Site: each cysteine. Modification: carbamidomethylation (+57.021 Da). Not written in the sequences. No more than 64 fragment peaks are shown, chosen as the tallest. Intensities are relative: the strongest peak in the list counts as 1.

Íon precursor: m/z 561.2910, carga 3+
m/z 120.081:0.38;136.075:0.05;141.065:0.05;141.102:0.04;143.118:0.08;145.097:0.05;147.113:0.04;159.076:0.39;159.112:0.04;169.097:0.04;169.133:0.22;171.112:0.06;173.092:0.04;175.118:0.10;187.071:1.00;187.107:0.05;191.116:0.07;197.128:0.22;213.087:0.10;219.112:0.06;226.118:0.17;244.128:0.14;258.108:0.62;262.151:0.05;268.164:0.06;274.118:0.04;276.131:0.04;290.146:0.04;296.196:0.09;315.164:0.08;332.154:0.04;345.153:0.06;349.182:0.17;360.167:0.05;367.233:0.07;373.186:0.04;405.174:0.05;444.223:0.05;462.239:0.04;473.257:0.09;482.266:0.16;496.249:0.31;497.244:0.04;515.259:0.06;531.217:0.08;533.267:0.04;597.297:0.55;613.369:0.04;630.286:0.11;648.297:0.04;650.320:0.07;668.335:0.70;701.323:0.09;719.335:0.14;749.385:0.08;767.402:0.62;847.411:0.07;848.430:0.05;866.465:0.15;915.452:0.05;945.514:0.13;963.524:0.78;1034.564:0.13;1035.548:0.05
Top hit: DAAFGSVAPVVATFSSR
Confidence: 99%
Formula: C75H116N20O24; Precursor error: +2.4 ppm; Intensity explained: 91%; Protein match: Subtilisin-like protease SBT2.5 (AXG93_4542s1220, A0A176W233); Residues: 549-565; Stretches of unproven order: D1-A2, G5-V7
Ions assigned:
| m/z | ion |
|---|---|
| 120.081 | imm. F |
| 141.102 | int. AP-CO |
| 143.118 | int. VA-CO |
| 145.097 | int. AT-CO |
| 159.076 | a2 |
| 159.112 | int. SV-CO |
| 169.097 | int. AP |
| 169.133 | int. PV-CO |
| 171.112 | int. VA |
| 173.092 | int. AT |
| 175.118 | y1 |
| 187.071 | b2 |
| 187.107 | int. SV |
| 191.116 | int. AF-CO |
| 197.128 | int. PV |
| 219.112 | int. AF |
| 226.118 | int. GSV-H2O |
| 244.128 | int. GSV |
| 258.108 | b3 |
| 262.151 | y2 |
| 268.164 | int. VAP |
| 276.131 | int. AFG |
| 290.146 | y5-H2O++ |
| 296.196 | int. PVV |
| 315.164 | int. GSVA |
| 332.154 | y3-NH3 |
| 349.182 | y3 |
| 367.233 | int. VAPV |
| 405.174 | b4 |
| 473.257 | y9-H2O++ |
| 482.266 | y9++ |
| 496.249 | y4 |
| 531.217 | b6-H2O |
| 597.297 | y5 |
| 630.286 | b7-H2O |
| 648.297 | b7 |
| 650.320 | y6-H2O |
| 668.335 | y6 |
| 701.323 | b8-H2O |
| 719.335 | b8 |
| 749.385 | y7-H2O |
| 767.402 | y7 |
| 866.465 | y8 |
| 915.452 | b10 |
| 945.514 | y9-H2O |
| 963.524 | y9 |
| 1034.564 | y10 |

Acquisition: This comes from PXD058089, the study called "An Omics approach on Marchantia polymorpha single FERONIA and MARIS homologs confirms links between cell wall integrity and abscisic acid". In terms of species, the sample is from Marchantia polymorpha. Recorded for this sample: run type: fraction series; material: thallus with rhizoids; pooled conditions: Tak-1, Tak-2, Mpfer-1, Mpmri-1; extract: strong cation exchange fractionation; fraction: SCX fraction 6. Digestion enzyme: trypsin. These are HCD spectra acquired on Q Exactive Plus.